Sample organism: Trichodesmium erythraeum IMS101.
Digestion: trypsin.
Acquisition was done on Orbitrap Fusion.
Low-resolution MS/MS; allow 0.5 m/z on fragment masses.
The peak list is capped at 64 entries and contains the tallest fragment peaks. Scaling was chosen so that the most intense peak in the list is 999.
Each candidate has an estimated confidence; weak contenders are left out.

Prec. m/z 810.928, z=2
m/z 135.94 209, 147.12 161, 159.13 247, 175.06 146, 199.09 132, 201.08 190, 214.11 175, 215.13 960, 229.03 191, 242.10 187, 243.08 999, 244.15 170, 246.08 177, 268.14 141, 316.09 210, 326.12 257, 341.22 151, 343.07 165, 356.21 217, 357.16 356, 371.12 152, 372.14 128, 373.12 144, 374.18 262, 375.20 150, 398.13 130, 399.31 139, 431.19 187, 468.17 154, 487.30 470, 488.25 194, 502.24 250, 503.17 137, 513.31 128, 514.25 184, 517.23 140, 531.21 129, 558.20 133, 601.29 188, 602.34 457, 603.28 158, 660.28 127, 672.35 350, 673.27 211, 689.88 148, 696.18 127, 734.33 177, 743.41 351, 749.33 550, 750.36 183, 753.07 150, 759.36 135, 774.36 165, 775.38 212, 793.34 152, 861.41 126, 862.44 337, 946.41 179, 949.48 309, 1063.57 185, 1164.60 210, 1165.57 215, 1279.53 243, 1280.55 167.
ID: IEVDTNSLFDIQVK [99%]
Elemental formula: C72H117N17O25
Measured neutral mass: 1619.841 Da
Assigned peaks: 147.12 -> y1, 215.13 -> a2, 243.08 -> b2, 246.08 -> y2, 356.21 -> y3-H2O, 357.16 -> y3-NH3, 374.18 -> y3, 487.30 -> y4, 488.25 -> y4 isotope, 558.20 -> b5, 602.34 -> y5, 603.28 -> y5 isotope, 672.35 -> b6, 689.88 -> y12++, 749.33 -> y6, 750.36 -> y6 isotope, 759.36 -> b7, 862.44 -> y7, 949.48 -> y8, 1063.57 -> y9, 1164.60 -> y10, 1279.53 -> y11, 1280.55 -> y11 isotope